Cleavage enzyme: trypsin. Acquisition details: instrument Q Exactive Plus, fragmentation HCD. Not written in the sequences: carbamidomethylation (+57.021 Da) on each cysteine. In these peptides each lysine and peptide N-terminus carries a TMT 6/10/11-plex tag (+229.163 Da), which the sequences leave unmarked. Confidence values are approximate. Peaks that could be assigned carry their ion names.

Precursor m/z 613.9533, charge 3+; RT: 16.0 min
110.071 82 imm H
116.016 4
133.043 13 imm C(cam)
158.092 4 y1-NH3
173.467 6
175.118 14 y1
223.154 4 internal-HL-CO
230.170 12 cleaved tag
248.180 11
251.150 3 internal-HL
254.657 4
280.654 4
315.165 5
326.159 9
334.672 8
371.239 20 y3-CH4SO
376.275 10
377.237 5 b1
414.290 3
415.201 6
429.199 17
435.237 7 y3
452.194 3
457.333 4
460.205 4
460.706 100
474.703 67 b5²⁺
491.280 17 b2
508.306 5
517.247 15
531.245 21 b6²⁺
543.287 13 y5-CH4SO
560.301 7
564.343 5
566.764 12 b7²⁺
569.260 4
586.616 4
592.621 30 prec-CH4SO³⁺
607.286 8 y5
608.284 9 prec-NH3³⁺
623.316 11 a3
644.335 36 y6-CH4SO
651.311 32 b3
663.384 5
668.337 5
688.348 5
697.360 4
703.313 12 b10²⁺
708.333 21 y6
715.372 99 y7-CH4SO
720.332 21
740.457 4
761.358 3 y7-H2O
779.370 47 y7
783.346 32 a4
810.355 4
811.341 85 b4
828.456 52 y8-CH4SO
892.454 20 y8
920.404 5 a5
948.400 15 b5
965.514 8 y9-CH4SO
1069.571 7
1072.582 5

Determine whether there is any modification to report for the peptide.
Yes. Modification entry: oxidation on M11.

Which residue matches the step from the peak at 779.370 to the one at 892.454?
The spacing comes out at 113.084. That corresponds to leucine or isoleucine (L/I), residue mass 113.084.

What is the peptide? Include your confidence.
FNCCHLATGDM(ox)LR, 99%

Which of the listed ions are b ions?
b1, b2, b3, b4, b5, b6, b7 and b10.